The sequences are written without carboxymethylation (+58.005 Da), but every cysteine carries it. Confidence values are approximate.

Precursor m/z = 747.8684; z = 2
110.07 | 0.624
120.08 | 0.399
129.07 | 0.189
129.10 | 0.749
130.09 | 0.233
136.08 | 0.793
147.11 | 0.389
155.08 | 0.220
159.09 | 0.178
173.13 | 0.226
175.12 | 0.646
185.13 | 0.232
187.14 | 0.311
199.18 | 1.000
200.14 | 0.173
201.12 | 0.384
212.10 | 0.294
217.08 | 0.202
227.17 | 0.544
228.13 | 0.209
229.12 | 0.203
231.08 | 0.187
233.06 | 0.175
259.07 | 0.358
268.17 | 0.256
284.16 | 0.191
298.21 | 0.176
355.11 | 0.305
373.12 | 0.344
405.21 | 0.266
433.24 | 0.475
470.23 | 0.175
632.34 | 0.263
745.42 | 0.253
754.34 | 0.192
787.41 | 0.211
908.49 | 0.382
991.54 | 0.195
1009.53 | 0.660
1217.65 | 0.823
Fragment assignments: y1 +K (147.11), y4 +SGN (405.21), y6 +NL (632.34), y7 +L (745.42), y8 +Y (908.49), y9 +T (1009.53), b2 +CP (259.07), b3 +N (373.12), y1-H2O (129.10), y1-NH3 (130.09), b3-H2O (355.11), a2 (231.08), immonium Y (136.08)
Matches:
1. CPNLTYLNLSGNK [high, 99%]
Calculated mass: 1493.7184 Da; Intensity explained: 37%; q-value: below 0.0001; Order not shown by the fragments: C1-P2, N8-L9, S10-N12

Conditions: Species in the dataset: Callithrix jacchus and Mus musculus. Sample details: health: normal; time: adult; extract: postsynaptic density fraction. Peptides were generated by digestion with trypsin. Instrument = Q Exactive HF-X; fragmentation = HCD.